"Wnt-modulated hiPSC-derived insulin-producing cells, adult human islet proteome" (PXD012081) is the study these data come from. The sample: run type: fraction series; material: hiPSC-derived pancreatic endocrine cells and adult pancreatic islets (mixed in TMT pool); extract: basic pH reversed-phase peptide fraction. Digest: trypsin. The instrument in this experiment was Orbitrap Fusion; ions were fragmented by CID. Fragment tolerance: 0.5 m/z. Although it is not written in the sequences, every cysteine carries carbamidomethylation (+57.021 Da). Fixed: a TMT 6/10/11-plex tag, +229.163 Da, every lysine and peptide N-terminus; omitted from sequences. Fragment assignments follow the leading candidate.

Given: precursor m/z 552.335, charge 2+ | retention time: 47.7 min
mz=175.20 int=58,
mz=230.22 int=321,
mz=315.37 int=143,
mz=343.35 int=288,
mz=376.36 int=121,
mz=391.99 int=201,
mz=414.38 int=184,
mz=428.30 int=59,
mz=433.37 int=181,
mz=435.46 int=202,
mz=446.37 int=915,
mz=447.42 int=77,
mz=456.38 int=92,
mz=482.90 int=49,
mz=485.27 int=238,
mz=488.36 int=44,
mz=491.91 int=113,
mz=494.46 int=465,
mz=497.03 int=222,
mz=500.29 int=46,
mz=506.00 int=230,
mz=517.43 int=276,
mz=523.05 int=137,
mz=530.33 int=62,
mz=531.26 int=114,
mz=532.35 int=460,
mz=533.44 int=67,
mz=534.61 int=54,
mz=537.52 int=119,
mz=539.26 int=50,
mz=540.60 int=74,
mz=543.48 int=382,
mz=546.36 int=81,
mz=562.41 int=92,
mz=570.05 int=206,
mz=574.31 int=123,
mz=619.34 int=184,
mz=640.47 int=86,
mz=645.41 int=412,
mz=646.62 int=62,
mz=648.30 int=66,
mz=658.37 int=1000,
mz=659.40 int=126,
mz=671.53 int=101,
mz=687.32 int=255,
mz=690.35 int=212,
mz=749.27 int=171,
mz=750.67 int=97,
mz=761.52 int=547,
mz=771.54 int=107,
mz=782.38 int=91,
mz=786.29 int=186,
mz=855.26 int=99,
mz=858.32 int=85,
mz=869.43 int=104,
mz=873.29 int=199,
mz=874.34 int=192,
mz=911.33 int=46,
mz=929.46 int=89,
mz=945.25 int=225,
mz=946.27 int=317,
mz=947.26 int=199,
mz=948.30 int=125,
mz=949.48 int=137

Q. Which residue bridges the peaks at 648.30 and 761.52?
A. Taking the difference yields 113.22, in agreement with leucine or isoleucine (L/I), residue mass 113.08.

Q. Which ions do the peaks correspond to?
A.
y1: 175.20
y4: 446.37
y6: 648.30
y7: 761.52
b1: 343.35
b2: 456.38
b4: 658.37
b5: 771.54
y4-H2O: 428.30
b4-H2O: 640.47
a1: 315.37
y4 M+1: 447.42
b4 M+1: 659.40

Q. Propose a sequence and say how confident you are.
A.
  LLSDISAR [0.99]

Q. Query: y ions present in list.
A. y1, y4, y6 and y7.

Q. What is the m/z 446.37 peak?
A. Ion y4 is the peak at m/z 446.37: the last 4 residues (ISAR), charge 1+.